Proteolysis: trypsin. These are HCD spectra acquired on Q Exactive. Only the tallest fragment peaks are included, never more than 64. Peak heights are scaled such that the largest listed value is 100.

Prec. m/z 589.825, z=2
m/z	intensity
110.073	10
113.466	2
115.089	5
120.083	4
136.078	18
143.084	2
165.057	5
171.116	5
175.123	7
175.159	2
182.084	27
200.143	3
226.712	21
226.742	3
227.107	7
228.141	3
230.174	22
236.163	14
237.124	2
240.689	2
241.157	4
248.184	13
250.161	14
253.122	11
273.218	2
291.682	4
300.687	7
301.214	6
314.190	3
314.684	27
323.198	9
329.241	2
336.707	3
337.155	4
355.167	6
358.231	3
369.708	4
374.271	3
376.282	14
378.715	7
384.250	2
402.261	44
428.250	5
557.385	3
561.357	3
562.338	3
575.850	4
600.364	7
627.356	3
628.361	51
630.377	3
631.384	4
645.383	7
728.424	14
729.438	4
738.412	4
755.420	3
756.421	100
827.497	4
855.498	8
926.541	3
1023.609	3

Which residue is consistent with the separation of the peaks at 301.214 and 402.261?
The residue matching the gap of 101.047 is threonine (T), residue mass 101.048.

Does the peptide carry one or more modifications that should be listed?
Modified: yes (a TMT 6/10/11-plex tag on the N-terminus).

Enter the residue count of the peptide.
9 residues.

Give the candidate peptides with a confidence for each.
1. [TMT6plex]-ATPEQVAAY (high, 99%)

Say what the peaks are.
internal AA-CO = 115.089; immonium Y = 136.078; internal AA = 143.084; internal VA = 171.116; y1 = 182.084; internal QV-CO = 200.143; internal PE = 227.107; internal QV = 228.141; intact tag = 230.174; y2 = 253.122; a1 = 273.218; b1 = 301.214; internal PEQ-H2O = 337.155; internal PEQ = 355.167; b2-H2O = 384.250; b2 = 402.261; a4 = 600.364; b4 = 628.361; a5 = 728.424; a5 isotope = 729.438; b5-H2O = 738.412; b5 = 756.421; a6 = 827.497; b6 = 855.498